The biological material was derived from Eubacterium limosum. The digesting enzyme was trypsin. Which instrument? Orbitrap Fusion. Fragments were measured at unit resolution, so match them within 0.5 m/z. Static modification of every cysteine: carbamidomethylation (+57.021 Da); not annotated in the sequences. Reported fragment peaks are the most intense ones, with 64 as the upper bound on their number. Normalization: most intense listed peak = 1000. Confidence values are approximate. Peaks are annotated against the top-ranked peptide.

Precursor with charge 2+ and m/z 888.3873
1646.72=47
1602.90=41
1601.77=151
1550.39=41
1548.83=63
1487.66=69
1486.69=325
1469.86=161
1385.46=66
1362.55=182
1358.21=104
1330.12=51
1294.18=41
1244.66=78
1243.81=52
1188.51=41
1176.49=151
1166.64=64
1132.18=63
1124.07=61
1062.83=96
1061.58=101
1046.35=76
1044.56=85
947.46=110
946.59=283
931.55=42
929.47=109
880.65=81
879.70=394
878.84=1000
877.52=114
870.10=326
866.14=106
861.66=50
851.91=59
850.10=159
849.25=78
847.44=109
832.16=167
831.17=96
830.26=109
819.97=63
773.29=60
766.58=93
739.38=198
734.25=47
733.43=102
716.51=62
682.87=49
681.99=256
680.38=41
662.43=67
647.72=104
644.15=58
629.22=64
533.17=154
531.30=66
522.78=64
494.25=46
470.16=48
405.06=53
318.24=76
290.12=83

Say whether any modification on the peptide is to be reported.
No, none.

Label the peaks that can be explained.
1486.69  b14
946.59  y8
681.99  y12^2
739.38  y13^2
1362.55  y12
832.16  y15^2
1469.86  b14-17
533.17  y4
1176.49  y10
1601.77  b15
947.46  y8+i
830.26  b8
929.47  b9
847.44  y7
733.43  y6
1061.58  y9
1044.56  y9-17
290.12  y2
1487.66  b14+i
662.43  y5
531.30  y9^2
1548.83  y14
716.51  y6-17
405.06  y3
734.25  y6+i
1602.90  b15+i

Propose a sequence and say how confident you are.
* LNADADDDVNAEKDDR	0.99

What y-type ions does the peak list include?
y2, y3, y4, y5, y6, y7, y8, y9, y10, y12, y13, y14 and y15.